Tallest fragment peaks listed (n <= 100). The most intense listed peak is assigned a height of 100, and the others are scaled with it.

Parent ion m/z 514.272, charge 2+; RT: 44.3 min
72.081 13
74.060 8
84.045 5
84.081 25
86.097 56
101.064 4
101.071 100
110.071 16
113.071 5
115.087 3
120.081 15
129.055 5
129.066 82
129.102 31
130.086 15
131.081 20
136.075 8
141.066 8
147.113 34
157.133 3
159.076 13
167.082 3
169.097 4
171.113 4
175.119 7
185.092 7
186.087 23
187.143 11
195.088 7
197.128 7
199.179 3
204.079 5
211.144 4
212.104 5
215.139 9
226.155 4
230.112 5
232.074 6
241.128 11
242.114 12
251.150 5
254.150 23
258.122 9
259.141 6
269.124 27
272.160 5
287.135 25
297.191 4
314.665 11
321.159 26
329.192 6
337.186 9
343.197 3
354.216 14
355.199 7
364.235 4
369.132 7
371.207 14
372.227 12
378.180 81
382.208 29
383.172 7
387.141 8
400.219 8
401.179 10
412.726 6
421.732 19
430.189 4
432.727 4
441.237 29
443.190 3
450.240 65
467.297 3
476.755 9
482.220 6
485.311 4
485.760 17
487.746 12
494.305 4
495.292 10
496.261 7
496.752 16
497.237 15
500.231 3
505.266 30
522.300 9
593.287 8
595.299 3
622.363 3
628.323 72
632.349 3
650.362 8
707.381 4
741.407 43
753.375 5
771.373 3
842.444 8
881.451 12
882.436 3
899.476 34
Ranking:
#1 GAGTLLHGC(+71.04)K | very strong
Modifications: propionamide on C9 | Explained intensity: 78% | Bond coverage: 8 of 9 | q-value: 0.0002 | From protein: Cytosolic non-specific dipeptidase (CNDP2, Q3ZC84) | Organism: Bos taurus
Matched peaks:
147.11: y1
321.16: y2
378.18: y3
628.32: y5
314.67: y5²⁺
741.41: y6
371.21: y6²⁺
421.73: y7²⁺
899.48: y8
450.24: y8²⁺
485.76: y9²⁺
129.07: b2
186.09: b3
287.14: b4
400.22: b5
650.36: b7
707.38: b8
129.10: y1-H2O
130.09: y1-NH3
412.73: y7-H2O²⁺
441.24: y8-H2O²⁺
476.76: y9-H2O²⁺
269.12: b4-H2O
382.21: b5-H2O
495.29: b6-H2O
632.35: b7-H2O
101.07: a2
259.14: a4
372.23: a5
622.36: a7
505.27: p-H2O²⁺
131.08: GT-CO internal
141.07: GT-H2O internal
159.08: GT internal
187.14: TL-CO internal
195.09: HG internal
197.13: TL-H2O internal
204.08: GC(+71.04)-CO internal
212.10: AGT-H2O internal
215.14: TL internal
230.11: AGT internal
232.07: GC(+71.04) internal
251.15: LH internal
254.15: GTL-H2O internal
272.16: GTL internal
343.20: AGTL internal
364.24: LLH internal
369.13: HGC(+71.04) internal
482.22: LHGC(+71.04) internal
74.06: imm(T)
84.08: imm(K-NH3)
86.10: imm(L/I)
110.07: imm(H)

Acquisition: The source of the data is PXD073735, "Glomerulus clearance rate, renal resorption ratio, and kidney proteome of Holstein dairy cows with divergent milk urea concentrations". Biological source: Bos taurus. Sample details: strain: German Holstein; material: kidney cortex and medulla; medium: total mixed ration, 15% crude protein. The peptides result from digestion with trypsin. Note that the instrument was Q Exactive HF.